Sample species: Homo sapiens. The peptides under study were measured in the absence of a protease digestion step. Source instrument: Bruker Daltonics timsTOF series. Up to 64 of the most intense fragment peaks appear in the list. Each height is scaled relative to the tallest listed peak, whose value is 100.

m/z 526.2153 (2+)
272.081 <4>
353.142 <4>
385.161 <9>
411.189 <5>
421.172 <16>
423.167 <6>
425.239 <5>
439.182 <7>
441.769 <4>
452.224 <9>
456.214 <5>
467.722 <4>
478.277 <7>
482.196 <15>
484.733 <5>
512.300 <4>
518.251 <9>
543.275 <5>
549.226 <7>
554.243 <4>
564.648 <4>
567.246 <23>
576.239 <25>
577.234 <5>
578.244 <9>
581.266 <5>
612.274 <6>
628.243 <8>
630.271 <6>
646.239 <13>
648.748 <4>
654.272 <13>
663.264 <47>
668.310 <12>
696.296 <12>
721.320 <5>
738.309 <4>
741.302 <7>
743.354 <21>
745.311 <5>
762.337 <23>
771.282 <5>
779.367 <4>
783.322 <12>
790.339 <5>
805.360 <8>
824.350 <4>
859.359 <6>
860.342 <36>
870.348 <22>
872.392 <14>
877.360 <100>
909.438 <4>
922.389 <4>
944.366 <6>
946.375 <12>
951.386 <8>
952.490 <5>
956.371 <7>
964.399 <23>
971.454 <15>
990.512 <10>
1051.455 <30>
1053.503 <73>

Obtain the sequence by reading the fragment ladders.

Precursor at m/z 526.2153 and 2+, hence neutral mass 1050.416 Da.

y series, reading in from the C-terminus, initial value water plus a proton (19.018):
y(n) 439.182: +420.164 = a gap, not read here
y(n) 576.239: +137.057 = H
y(n) 663.264: +87.025 = S
y(n) 762.337: +99.073 = V
y(n) 877.360: +115.023 = D
y(n) 964.399: +87.039 = S
Delta mass, final y ion to intact peptide (MH+): 87.02 = S

b series, read from the N-terminus, starting from a proton (1.007):
b(n) 741.302: +740.295 = a gap, not read here
b(n) 870.348: +129.046 = E
The last b ion falls 163.06 short of MH+ minus water, which corresponds to Y

Across the two ladders, b 741.302 to the complement of y 439.182: 128.05 = Q

Match = SSDVSHQEY, mass (calc.) = 1050.425 Da.

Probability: 99%
Peak identities: b3-H2O = 272.081, y3-H2O = 421.172, y3 = 439.182, internal VSHQ = 452.224, internal SHQE = 482.196, y4 = 576.239, y4 M+1 = 577.234, y5-NH3 = 646.239, y5 = 663.264, b7 = 741.302, y6-NH3 = 745.311, y6 = 762.337, y7-H2O = 859.359, y7-NH3 = 860.342, b8 = 870.348, y7 = 877.360, y8-H2O = 946.375, y8 = 964.399